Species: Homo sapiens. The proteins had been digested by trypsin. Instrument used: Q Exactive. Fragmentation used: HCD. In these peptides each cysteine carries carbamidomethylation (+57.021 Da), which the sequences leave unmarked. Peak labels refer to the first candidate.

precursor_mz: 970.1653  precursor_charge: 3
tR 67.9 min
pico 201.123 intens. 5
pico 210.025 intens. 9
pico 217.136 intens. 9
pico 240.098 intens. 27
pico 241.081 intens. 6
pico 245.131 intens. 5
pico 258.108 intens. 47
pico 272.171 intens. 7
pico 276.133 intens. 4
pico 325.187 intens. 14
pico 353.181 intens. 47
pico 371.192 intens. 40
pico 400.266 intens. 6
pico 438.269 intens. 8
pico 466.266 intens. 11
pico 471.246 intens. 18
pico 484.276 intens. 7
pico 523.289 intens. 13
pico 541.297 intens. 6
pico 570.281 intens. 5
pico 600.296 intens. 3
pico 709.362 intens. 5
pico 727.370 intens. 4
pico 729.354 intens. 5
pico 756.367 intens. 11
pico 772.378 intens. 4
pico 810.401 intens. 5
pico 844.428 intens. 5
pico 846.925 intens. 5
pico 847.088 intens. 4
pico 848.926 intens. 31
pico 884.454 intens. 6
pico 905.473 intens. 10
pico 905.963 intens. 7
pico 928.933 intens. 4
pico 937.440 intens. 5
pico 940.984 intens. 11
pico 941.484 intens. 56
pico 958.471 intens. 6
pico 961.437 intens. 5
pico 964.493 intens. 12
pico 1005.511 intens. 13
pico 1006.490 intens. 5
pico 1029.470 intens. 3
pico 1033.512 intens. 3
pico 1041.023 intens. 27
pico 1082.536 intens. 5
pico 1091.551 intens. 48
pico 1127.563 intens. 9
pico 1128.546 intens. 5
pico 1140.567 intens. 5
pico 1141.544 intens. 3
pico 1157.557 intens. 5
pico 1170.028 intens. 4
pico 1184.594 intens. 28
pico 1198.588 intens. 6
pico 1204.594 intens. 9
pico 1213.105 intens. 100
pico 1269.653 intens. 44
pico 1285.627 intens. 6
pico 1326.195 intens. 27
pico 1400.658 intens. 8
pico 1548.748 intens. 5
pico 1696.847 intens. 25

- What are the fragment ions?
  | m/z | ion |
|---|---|
| 272.171 | y2 |
| 400.266 | y3 |
| 844.428 | y6 |
| 941.484 | y7 |
| 471.246 | y7++ |
| 1127.563 | y8 |
| 1198.588 | y9 |
| 1285.627 | y10 |
| 1400.658 | y11 |
| 1696.847 | y14 |
| 848.926 | y14++ |
| 905.473 | y15++ |
| 940.984 | y16++ |
| 1005.511 | y17++ |
| 1041.023 | y18++ |
| 1091.551 | y19++ |
| 1184.594 | y20++ |
| 1213.105 | y21++ |
| 1269.653 | y22++ |
| 1326.195 | y23++ |
| 884.454 | y23+++ |
| 258.108 | b2 |
| 371.192 | b3 |
| 484.276 | b4 |
| 541.297 | b5 |
| 727.370 | b6 |
| 756.367 | y12-NH3++ |
| 1204.594 | y21-NH3++ |
| 240.098 | b2-H2O |
| 241.081 | b2-NH3 |
| 353.181 | b3-H2O |
| 466.266 | b4-H2O |
| 523.289 | b5-H2O |
| 709.362 | b6-H2O |
| 846.925 | b16-H2O++ |
| 964.493 | p-NH3+++ |

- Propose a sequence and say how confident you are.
  EQLLGWTAEALPAKDSAWPWEEKPR
Conf.: 90%